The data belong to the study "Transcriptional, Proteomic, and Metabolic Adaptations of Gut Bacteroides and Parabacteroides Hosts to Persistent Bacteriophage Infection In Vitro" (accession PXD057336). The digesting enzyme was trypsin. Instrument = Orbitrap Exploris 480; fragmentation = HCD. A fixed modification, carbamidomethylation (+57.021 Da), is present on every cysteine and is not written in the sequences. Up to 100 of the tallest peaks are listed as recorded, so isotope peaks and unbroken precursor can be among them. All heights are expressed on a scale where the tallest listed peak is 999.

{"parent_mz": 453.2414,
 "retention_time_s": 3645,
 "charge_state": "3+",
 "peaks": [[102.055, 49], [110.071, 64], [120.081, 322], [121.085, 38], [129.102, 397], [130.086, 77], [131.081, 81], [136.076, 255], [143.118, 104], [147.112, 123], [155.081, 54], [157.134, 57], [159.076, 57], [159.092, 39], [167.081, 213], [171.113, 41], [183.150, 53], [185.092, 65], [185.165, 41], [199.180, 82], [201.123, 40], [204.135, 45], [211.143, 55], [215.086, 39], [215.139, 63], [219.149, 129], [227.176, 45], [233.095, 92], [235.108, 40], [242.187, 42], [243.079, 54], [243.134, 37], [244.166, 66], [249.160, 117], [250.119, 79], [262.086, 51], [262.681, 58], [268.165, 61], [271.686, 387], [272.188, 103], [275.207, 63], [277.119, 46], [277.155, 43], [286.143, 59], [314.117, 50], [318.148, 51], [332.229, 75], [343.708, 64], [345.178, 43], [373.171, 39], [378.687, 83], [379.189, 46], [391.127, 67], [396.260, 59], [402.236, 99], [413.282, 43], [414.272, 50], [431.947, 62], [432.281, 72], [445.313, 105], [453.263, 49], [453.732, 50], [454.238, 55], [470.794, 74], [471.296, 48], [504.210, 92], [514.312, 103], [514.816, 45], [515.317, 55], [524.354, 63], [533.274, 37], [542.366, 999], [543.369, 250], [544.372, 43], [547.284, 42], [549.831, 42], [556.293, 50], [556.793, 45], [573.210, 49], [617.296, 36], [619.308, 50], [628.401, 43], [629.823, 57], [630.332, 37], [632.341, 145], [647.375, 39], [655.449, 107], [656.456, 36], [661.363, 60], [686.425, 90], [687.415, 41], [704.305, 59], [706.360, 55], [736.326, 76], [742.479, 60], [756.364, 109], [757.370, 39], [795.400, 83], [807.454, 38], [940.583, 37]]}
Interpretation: VFELIHEESVR, 0.90
Modified residues: none | Elemental formula: C61H96N16O19 | Error: -1.0 ppm | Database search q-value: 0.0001
Ion assignments: y5 (619.308), y6 (756.364), y6^2 (378.687), y9^2 (556.293), y10^2 (629.823), y9-H2O^2 (547.284), a2 (219.149), imm E (102.055), imm H (110.071), imm F (120.081), imm F+i (121.085), y6^2+i (379.189), y9^2+i (556.793), y6+i (757.370)
Probably co-isolated: NM[+15.9949]EIISIPLKGK (3+, m/z 453.60): y1 (147.112), y2 (204.135), b2 (262.086), y3 (332.229), b3 (391.127), y4 (445.313), b4 (504.210), y5 (542.366), b5 (617.296), y6 (655.449)